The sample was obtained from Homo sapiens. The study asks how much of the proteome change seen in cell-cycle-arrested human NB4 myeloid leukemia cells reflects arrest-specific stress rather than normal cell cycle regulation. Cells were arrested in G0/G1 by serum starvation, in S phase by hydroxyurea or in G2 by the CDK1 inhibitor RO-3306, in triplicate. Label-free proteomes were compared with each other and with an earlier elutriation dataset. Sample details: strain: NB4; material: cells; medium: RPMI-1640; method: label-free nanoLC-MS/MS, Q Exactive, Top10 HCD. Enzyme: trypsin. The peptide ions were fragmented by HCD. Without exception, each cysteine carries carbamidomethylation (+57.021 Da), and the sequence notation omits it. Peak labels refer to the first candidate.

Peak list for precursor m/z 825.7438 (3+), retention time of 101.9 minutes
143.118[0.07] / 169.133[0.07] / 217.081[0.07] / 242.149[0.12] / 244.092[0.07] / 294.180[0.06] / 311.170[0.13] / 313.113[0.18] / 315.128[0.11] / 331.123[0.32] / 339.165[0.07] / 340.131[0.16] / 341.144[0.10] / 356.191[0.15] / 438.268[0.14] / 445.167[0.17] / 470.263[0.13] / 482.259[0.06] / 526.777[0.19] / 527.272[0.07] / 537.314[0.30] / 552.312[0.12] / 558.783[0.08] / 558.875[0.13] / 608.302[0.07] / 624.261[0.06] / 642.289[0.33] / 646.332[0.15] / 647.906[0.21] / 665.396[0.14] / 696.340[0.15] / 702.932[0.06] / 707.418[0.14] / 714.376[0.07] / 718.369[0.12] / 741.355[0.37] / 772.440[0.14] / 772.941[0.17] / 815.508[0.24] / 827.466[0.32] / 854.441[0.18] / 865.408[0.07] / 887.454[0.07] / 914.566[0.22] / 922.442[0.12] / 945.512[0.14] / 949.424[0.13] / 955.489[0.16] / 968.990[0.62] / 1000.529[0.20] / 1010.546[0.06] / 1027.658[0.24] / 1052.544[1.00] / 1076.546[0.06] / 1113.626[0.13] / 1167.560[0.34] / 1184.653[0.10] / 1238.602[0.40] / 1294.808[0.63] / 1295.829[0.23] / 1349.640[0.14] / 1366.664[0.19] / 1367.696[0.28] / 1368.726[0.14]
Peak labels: y2 at 294.180, y4 at 482.259, y5 at 642.289, y6 at 741.355, y7 at 854.441, y8 at 955.489, y9 at 1052.544, y9^2 at 526.777, y10 at 1167.560, y11 at 1238.602, y12 at 1366.664, b3 at 331.123, b4 at 445.167, y12-NH3 at 1349.640, b3-H2O at 313.113, b6-NH3 at 624.261, b8-NH3 at 865.408, int NPV at 311.170, int QAD at 315.128, int ENP at 341.144, int LQN at 356.191, int PVLQ at 438.268, int PVLQN at 552.312, int PVLQNI at 665.396
Peptide: [Carbamyl]-ASENPVLQNIQADPTIVCTSFK
Certainty: 0.99
PTMs: carbamylation on the N-terminus; Mass error: -0.6 ppm; Bond coverage: 12 of 21; From protein: Peptidylprolyl isomerase domain and WD repeat-containing protein 1 (PPWD1, Q96BP3); Residues: 423-444